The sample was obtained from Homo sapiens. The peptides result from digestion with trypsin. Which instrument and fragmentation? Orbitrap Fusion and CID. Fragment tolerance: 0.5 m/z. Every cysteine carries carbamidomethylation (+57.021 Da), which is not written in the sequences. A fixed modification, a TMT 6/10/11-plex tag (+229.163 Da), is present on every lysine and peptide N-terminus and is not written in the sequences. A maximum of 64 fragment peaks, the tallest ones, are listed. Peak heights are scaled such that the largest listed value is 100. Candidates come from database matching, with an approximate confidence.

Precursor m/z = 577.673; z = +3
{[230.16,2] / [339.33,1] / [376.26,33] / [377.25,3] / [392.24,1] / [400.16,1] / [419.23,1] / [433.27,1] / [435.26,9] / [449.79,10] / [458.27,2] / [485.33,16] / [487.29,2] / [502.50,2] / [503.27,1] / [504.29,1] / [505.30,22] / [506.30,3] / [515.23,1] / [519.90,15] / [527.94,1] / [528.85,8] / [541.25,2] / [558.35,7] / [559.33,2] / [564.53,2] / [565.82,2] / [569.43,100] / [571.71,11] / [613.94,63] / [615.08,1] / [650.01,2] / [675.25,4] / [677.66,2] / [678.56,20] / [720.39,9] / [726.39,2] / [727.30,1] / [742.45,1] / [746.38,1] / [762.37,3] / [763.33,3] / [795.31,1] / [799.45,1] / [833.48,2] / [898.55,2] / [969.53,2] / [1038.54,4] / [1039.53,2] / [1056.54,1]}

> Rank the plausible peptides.
EGVVQGVASVAEK
Match confidence: almost certain
Other candidates: none

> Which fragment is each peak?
{"y1": 376.26, "y1 M+1": 377.25, "b7++": 449.79, "b8++": 485.33, "y2": 505.30, "y2 M+1": 506.30, "b9-H2O++": 519.90, "b9++": 528.85, "y3-H2O": 558.35, "y3-H2O M+1": 559.33, "b10-H2O++": 569.43, "precursor-H2O+++": 571.71, "b11++": 613.94, "y4": 675.25, "b12++ or y12-NH3++": 678.56, "y5": 762.37, "b9-H2O": 1038.54, "b9-H2O M+1": 1039.53}

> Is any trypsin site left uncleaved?
No site was missed.

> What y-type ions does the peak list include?
y1, y2, y4 and y5.

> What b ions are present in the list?
b7, b8, b9 and b11.